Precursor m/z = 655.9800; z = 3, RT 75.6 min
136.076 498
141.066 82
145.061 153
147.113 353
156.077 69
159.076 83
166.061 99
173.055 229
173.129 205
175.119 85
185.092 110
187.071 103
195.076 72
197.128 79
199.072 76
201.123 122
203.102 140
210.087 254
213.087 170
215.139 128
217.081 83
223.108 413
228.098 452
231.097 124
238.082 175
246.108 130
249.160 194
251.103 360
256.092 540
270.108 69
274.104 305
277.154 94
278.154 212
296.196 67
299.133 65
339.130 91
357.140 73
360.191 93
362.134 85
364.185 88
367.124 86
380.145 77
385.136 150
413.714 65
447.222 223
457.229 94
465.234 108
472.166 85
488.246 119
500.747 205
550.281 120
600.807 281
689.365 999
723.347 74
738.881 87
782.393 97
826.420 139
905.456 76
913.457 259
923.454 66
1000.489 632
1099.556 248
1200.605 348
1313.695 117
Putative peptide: DGTESYLTVSSHPNSLMK - 0.99
PTMs: none | Elemental formula: C83H132N22O31S | Calculated mass: 1964.9150 Da | Share of listed intensity explained: 79% | Bond coverage: 13 of 17 | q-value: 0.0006 | Order not fixed by the main ion series: D1-G2, P13-L16
Fragment matches: y1 147.113, y2 278.154, y6 689.365, y7 826.420, y7^2 413.714, y8 913.457, y8^2 457.229, y9 1000.489, y9^2 500.747, y10 1099.556, y10^2 550.281, y11 1200.605, y11^2 600.807, y12 1313.695, y13^2 738.881, y14^2 782.393, b2 173.055, b3 274.104, b3-H2O 256.092, b4-H2O 385.136, b5-H2O 472.166, a2 145.061, a3 246.108, internal GT-H2O 141.066, internal GT 159.076, internal TV-CO 173.129, internal LT-H2O 197.128, internal ES-H2O 199.072, internal TV 201.123, internal TE-CO 203.102, internal TE-H2O 213.087, internal LT 215.139, internal ES 217.081, internal SY-CO 223.108, internal TE 231.097, internal YL-CO 249.160, internal SY 251.103, internal YL 277.154, internal PNS 299.133, internal ESY-H2O 362.134, internal SYL 364.185, internal ESY 380.145, internal SYLT 465.234, immonium Y 136.076

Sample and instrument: This sample is of Homo sapiens origin. Experimental condition: strain: HEK293T; material: immunopurified Myc-PLK1 from cells; genotype: Myc-PLK1 overexpression; treatment: vehicle (DMSO); time: 2 h. Cleavage enzyme: trypsin. Mass spectrometer Q Exactive, fragmentation HCD.